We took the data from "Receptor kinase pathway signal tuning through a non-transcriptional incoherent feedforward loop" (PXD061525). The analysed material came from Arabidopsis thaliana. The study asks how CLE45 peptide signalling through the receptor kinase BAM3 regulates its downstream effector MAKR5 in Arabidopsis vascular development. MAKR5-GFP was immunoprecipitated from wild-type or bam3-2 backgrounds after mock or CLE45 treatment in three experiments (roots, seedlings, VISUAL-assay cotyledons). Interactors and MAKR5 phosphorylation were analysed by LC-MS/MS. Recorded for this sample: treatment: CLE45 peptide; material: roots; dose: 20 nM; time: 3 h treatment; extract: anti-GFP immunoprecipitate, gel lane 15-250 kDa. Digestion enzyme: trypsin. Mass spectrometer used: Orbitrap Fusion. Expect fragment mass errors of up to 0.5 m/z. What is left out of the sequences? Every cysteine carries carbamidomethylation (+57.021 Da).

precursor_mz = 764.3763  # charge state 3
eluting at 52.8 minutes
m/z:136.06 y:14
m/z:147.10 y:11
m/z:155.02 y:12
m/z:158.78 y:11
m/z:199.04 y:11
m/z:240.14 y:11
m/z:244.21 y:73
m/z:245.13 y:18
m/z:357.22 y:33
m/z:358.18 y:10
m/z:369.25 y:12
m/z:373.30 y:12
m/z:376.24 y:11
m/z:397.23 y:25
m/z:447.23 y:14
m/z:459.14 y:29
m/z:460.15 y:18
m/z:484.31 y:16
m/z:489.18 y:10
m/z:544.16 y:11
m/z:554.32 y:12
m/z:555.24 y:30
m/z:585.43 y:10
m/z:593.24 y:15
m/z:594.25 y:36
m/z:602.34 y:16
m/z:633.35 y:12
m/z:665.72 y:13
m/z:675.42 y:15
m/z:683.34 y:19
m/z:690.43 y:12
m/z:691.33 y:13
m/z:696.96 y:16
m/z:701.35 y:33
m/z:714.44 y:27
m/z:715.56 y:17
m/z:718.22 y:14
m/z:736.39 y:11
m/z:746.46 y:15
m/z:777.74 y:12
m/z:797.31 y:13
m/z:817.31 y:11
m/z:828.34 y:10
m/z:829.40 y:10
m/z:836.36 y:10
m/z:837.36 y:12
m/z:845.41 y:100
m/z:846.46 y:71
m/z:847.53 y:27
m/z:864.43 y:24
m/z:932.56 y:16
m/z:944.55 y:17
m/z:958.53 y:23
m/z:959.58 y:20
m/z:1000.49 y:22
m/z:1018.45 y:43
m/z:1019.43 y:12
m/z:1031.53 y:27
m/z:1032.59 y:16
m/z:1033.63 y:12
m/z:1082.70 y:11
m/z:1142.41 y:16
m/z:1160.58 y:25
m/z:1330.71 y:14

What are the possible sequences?
QSIQDEYPGLESVMEDLLPK
ID confidence: confident, 99%
Competing matches: none found

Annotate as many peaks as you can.
m/z 147.10: y1
m/z 244.21: y2
m/z 357.22: y3
m/z 585.43: y5
m/z 714.44: y6
m/z 845.41: y7
m/z 944.55: y8
m/z 1031.53: y9
m/z 1160.58: y10
m/z 1330.71: y12
m/z 701.35: b6
m/z 864.43: b7
m/z 1018.45: b9
m/z 199.04: b2-NH3
m/z 554.32: b5-H2O
m/z 555.24: b5-NH3
m/z 683.34: b6-H2O
m/z 1000.49: b9-H2O
m/z 836.36: a7
m/z 136.06: imm Y
m/z 358.18: y3 13C
m/z 1019.43: b9 13C
m/z 1032.59: y9 13C

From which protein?
PUA domain-containing protein (AN1_LOCUS987, A0A654E944), residues 26 to 45 (other genes whose proteins hold it: 1).

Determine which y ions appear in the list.
y1, y2, y3, y5, y6, y7, y8, y9, y10 and y12.

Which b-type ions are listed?
b6, b7 and b9.

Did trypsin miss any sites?
Zero missed sites.